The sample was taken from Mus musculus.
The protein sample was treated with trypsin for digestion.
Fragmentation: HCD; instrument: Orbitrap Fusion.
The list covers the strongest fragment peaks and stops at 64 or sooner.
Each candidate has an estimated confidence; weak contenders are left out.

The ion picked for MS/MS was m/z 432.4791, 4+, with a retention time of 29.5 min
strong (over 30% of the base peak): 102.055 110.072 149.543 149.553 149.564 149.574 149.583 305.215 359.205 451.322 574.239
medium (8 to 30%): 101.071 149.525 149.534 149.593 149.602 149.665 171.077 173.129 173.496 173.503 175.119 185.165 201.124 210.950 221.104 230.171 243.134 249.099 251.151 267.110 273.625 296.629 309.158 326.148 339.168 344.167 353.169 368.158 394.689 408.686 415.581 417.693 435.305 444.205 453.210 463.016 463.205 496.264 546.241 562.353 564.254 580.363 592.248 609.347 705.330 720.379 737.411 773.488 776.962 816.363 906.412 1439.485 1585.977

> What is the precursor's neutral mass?
The calculation (m/z − 1.00728) × 4 returns 1725.887 Da.

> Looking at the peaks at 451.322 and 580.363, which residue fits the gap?
For a gap of 129.041, the match is glutamate (E), with residue mass 129.043.

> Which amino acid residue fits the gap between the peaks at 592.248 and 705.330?
Spacing 113.082 -> leucine or isoleucine (L/I), residue mass 113.084.

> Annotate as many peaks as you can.
451.322 [y1 +K[+304.2071]] | 580.363 [y2 +E] | 267.110 [b2 +EH] | 368.158 [b3 +T] | 592.248 [b5 +SH] | 296.629 [b5++] | 705.330 [b6 +L] | 353.169 [b6++] | 417.693 [b7++ +E] | 453.210 [b8++ +A] | 562.353 [y2-H2O] | 249.099 [b2-H2O] | 574.239 [b5-H2O] | 344.167 [b6-H2O++] | 816.363 [b7-H2O] | 408.686 [b7-H2O++] | 444.205 [b8-H2O++] | 102.055 [a1] | 564.254 [a5] | 326.148 [internal HTS] | 463.205 [internal HTSH] | 110.072 [imm. H] | 305.215 [tag ion]

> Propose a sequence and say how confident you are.
EHTSHLEAELEK[+304.2071] (high, 99%)

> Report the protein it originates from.
Ribosome-binding protein 1 (Rrbp1, Q99PL5), residues 1395 to 1406.